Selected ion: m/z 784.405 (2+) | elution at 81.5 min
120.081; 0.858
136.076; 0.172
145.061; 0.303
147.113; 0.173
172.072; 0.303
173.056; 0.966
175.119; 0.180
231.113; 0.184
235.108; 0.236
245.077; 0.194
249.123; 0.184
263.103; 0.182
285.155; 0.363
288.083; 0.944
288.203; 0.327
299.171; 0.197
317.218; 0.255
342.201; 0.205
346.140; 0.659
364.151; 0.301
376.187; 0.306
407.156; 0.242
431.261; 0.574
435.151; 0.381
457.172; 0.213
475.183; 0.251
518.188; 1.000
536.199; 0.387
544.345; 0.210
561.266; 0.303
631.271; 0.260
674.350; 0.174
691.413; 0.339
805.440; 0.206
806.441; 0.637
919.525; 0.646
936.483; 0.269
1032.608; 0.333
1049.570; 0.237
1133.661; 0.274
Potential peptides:
- [Carbamyl]-EDFTLLDFINAVK 0.99
Molecular formula: C72H110N16O23
Calculated monoisotopic mass: 1566.7930 Da
Bonds covered: 11 of 12
Protein match: Ubiquitin-like modifier-activating enzyme 6 (UBA6, A0AVT1)
Location: 964-976
Protein's organism: Homo sapiens
Precursor neutral mass: 1566.795 Da
Order taken from the database: A11-V12
What each peak is:
F immonium 120.081
a1 145.061
y1 147.113
b1 173.056
int. FT-H2O 231.113
int. DF-CO 235.108
int. FT 249.123
int. DF 263.103
int. NAV 285.155
b2 288.083
int. INA 299.171
y3 317.218
int. LLD 342.201
int. DFT-H2O 346.140
int. DFT 364.151
int. LDF 376.187
a3 407.156
y4 431.261
b3 435.151
b4-H2O 518.188
b4 536.199
y5 544.345
b5-H2O 631.271
y6 691.413
y7 806.441
y8 919.525
y9 1032.608
y10 1133.661

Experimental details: Sample origin: Homo sapiens. Conditions of this sample: clinical group: histologically normal; time: adult; material: CD4+ T cells; extract: basic reversed-phase peptide fractionation; method: basic reversed-phase fractionation, LTQ Orbitrap Elite; fraction: 01. The proteins were cleaved with trypsin. Peptide fragmentation: HCD.